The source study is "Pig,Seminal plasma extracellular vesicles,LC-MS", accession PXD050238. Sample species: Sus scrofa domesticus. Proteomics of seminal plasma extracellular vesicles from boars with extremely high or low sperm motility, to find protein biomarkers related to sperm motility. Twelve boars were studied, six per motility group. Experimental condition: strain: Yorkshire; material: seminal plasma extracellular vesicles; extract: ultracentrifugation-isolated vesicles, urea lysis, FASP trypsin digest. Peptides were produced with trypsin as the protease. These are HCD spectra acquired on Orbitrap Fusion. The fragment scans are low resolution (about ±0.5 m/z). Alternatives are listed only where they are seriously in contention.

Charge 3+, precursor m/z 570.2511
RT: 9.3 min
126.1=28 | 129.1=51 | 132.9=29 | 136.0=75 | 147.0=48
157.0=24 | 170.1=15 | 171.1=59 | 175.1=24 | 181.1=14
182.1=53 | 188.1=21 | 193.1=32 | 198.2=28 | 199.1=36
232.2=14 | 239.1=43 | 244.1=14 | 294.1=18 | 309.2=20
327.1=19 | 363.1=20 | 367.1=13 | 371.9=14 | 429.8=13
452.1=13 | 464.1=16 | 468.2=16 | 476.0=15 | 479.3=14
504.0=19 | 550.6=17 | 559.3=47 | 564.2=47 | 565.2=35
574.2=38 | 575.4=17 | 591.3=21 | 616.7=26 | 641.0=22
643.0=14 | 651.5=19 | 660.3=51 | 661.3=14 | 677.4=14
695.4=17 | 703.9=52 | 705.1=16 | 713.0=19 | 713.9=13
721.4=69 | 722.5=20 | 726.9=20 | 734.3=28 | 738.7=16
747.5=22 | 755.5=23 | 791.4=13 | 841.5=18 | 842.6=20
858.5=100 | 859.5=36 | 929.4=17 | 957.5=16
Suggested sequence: QSSSSDC[Carbamidomethyl]VHRPTQGY - very strong
Molecular formula: C68H105N23O27S; Calculated mass: 1707.7271 Da; Precursor error: +2.6 ppm; Share of listed intensity explained: 46%; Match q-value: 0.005; Specificity: one end was not made by the enzyme; Stretches of unproven order: Q1-S2, R10-P11
Peak assignments:
126.1=28 [none] | 129.1=51 [none] | 132.9=29 [none] | 136.0=75 [Imm-Y] | 147.0=48 [none]
157.0=24 [none] | 170.1=15 [none] | 171.1=59 [none] | 175.1=24 [none] | 181.1=14 [none]
182.1=53 [y1] | 188.1=21 [a2] | 193.1=32 [none] | 198.2=28 [none] | 199.1=36 [b2-NH3]
232.2=14 [none] | 239.1=43 [y2] | 244.1=14 [none] | 294.1=18 [none] | 309.2=20 [none]
327.1=19 [none] | 363.1=20 [none] | 367.1=13 [y3] | 371.9=14 [none] | 429.8=13 [y7^2]
452.1=13 [none] | 464.1=16 [none] | 468.2=16 [y4] | 476.0=15 [none] | 479.3=14 [y8^2]
504.0=19 [none] | 550.6=17 [none] | 559.3=47 [y9^2] | 564.2=47 [none] | 565.2=35 [none]
574.2=38 [none] | 575.4=17 [none] | 591.3=21 [none] | 616.7=26 [y10^2] | 641.0=22 [none]
643.0=14 [none] | 651.5=19 [none] | 660.3=51 [y11^2] | 661.3=14 [none] | 677.4=14 [none]
695.4=17 [none] | 703.9=52 [y12^2] | 705.1=16 [none] | 713.0=19 [none] | 713.9=13 [none]
721.4=69 [y6] | 722.5=20 [y6 iso1] | 726.9=20 [b13-H2O^2] | 734.3=28 [b7-H2O] | 738.7=16 [none]
747.5=22 [y13^2] | 755.5=23 [b14-H2O^2] | 791.4=13 [none] | 841.5=18 [none] | 842.6=20 [none]
858.5=100 [y7] | 859.5=36 [y7 iso1] | 929.4=17 [none] | 957.5=16 [y8]